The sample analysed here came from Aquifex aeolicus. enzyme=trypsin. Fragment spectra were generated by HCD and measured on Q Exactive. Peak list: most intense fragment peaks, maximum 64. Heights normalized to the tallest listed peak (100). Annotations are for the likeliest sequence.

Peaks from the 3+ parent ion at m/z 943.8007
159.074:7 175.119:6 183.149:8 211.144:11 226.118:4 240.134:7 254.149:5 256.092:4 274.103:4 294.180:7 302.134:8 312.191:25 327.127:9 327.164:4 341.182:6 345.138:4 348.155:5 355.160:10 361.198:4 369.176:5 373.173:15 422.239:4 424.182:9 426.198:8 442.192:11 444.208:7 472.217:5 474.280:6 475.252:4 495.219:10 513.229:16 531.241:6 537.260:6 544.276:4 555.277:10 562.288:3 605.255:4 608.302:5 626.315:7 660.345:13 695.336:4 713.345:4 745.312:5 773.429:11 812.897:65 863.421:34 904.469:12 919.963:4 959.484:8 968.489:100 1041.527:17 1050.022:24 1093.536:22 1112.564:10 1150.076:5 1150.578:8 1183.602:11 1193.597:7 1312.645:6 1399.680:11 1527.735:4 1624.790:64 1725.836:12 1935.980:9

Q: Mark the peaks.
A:
mz,ion
175.119,y1 +R
361.198,y2 +W
474.280,y3 +L
660.345,y5 +GE
773.429,y6 +L
904.469,y7 +M
1041.527,y8 +H
1112.564,y9 +A
1183.602,y10 +A
1312.645,y11 +E
1399.680,y12 +S
1527.735,y13 +Q
1624.790,y14 +P
812.897,y14²⁺
1725.836,y15 +T
863.421,y15²⁺
919.963,y16²⁺ +I
1935.980,y17 +P
968.489,y17²⁺
1050.022,y18²⁺ +Y
1093.536,y19²⁺ +S
1150.076,y20²⁺ +I
1193.597,y21²⁺ +S
159.074,b2 +AS
373.173,b4 +VD
444.208,b5 +A
531.241,b6 +S
959.484,y17-H2O²⁺
240.134,b3-H2O
355.160,b4-H2O
426.198,b5-H2O
513.229,b6-H2O
626.315,b7-H2O
713.345,b8-H2O
183.149,int(PI-CO)
211.144,int(PI)
226.118,int(PQ)
256.092,int(DAS-H2O)
274.103,int(DAS)
294.180,int(PIT-H2O)
302.134,int(SVD)
312.191,int(PIT)
327.127,int(QSE-H2O)
327.164,int(TPQ)
345.138,int(QSE)
348.155,int(SYP)
442.192,int(PQSE)
475.252,int(YPIT)
1150.578,y20²⁺ 13C

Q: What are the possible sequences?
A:
1. ASVDASISYPITPQSEAAHMLGELWR | almost certain, 99%

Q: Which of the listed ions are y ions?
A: y1, y2, y3, y5, y6, y7, y8, y9, y10, y11, y12, y13, y14, y15, y16, y17, y18, y19, y20 and y21.